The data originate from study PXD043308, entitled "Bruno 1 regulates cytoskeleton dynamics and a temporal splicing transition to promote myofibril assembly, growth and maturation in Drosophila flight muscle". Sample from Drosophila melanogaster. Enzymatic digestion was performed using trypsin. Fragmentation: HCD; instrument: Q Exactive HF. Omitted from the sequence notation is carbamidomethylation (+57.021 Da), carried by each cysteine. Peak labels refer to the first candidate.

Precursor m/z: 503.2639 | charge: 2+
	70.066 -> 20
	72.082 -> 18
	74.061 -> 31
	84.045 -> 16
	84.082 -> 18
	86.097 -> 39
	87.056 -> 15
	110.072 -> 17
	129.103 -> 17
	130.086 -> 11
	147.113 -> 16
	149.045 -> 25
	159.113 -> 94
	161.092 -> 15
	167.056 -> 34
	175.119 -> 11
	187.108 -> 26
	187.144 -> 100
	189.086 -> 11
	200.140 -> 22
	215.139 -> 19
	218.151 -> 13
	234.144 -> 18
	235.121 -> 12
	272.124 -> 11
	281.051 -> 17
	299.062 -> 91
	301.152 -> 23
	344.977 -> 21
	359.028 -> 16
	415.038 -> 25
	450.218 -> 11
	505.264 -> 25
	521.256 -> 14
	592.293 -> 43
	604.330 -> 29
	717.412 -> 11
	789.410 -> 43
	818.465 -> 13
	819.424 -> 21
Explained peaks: 72.082 [Imm-V], 84.045 [Imm-E-H2O], 84.082 [Imm-K-NH3], 86.097 [Imm-L/I], 87.056 [Imm-N], 129.103 [y1-H2O], 130.086 [y1-NH3], 147.113 [y1], 159.113 [a2], 187.108 [b2], 234.144 [y2], 301.152 [b3], 450.218 [y4], 521.256 [y5], 592.293 [y6], 819.424 [y8]
Rank 1: SVNIAASESK - 0.99
Monoisotopic mass: 1004.5138 Da
Precursor mass error: -0.6 ppm
Matched intensity: 39%
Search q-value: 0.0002
Taxon: Drosophila melanogaster